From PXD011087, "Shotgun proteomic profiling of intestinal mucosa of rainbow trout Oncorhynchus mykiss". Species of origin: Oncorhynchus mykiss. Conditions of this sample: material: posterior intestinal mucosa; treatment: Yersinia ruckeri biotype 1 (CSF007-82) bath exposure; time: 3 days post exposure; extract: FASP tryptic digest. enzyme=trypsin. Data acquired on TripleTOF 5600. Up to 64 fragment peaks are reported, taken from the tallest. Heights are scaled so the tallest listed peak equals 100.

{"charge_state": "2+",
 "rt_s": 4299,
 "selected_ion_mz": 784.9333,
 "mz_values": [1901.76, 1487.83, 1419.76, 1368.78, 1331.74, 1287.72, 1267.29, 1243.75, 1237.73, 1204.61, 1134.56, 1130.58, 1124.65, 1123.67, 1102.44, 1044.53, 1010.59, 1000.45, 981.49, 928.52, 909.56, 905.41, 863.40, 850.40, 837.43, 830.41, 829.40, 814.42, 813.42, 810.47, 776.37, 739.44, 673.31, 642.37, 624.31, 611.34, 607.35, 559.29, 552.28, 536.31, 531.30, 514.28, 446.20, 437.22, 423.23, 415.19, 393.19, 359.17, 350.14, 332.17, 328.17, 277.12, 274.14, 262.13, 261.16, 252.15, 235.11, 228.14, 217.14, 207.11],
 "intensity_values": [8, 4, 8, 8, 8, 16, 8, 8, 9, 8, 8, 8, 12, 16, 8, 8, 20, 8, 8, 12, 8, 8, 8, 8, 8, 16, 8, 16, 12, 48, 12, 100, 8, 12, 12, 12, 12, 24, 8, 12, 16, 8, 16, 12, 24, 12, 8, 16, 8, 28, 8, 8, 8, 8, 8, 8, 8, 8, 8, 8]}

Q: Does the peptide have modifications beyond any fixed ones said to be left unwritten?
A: Nope.

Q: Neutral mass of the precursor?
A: Take the m/z, subtract 1.00728, multiply what remains by 2, and you get 1567.852 Da.

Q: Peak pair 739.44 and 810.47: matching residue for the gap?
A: The gap comes to 71.03. The residue that fits is alanine (A), residue mass 71.04.

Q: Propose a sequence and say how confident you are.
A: SPFNITVAPPIDLGK
Probability: 99%

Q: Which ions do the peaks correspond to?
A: {"739.44": "y7", "810.47": "y8", "423.23": "int PPID", "559.29": "b5", "1010.59": "y10", "446.20": "b4", "1123.67": "y11", "813.42": "b8-NH3", "536.31": "int PPIDL", "642.37": "y6", "1237.73": "y12", "909.56": "y9"}

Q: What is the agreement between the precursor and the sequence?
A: The mass error is -5.7 ppm, as the calculated m/z is 784.9378.

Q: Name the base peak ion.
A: m/z 739.44 is identified as y7, representing the last 7 residues (PPIDLGK), charge 1+.

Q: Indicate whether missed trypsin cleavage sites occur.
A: Missed cleavages: none.

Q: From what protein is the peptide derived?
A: Calponin-homology (CH) domain-containing protein (A0A8C7QYF2), residues 1013 to 1027 (other genes whose proteins hold it: 9).